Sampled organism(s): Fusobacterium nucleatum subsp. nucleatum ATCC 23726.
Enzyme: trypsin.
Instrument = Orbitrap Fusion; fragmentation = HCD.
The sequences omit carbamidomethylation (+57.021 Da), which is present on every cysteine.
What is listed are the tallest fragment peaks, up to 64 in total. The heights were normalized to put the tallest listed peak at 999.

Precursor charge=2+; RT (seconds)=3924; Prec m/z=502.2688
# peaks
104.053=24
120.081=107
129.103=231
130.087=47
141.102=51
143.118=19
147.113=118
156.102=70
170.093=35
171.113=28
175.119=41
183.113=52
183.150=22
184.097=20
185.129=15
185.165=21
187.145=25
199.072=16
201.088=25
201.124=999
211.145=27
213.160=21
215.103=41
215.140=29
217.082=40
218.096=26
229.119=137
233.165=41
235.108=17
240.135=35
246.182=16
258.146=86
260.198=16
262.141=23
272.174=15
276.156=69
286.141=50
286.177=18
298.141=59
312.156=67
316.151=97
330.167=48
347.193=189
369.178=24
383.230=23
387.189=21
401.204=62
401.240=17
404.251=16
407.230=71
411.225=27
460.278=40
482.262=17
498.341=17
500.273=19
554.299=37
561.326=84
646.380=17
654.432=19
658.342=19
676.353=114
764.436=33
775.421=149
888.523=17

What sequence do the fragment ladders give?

Neutral mass 1002.523 Da (precursor m/z 502.2688, 2+).

y-ion series, C-terminus onward, starting at 19.018 (water plus a proton):
y1 147.113: +128.095 = K
y2 276.156: +129.043 = E
y3 347.193: +71.037 = A
y4 460.278: +113.085 = L/I
y5 561.326: +101.048 = T
y6 676.353: +115.027 = D
y7 775.421: +99.068 = V
Step from the final y ion to the whole peptide (MH+): 228.11 = a mass that would fit D + L/I, or E + V, or M + P

Combined: [gap 228.11]VDTLAEK. These steps give only the mass of each gap. L is written for L/I.

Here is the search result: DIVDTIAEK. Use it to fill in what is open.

The gap of 228.11 is DI, calculated 228.111.
Its calculated mass is 1002.523 Da, and the precursor gives 1002.523.

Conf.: very high
Matched peaks: 147.113 = y1+, 276.156 = y2+, 347.193 = y3+, 460.278 = y4+, 561.326 = y5+, 676.353 = y6+, 775.421 = y7+, 229.119 = b2+, 129.103 = y1-H2O+, 130.087 = y1-NH3+, 258.146 = y2-H2O+, 330.167 = y3-NH3+, 658.342 = y6-H2O+, 201.124 = a2+, 185.129 = internal-IA, 185.165 = internal-IV-CO, 187.145 = internal-TI-CO, 199.072 = internal-DT-H2O, 201.088 = internal-AE, 213.160 = internal-IV, 215.103 = internal-VD, 215.140 = internal-TI, 217.082 = internal-DT, 286.177 = internal-TIA, 298.141 = internal-VDT-H2O, 316.151 = internal-VDT, 401.204 = internal-DTIA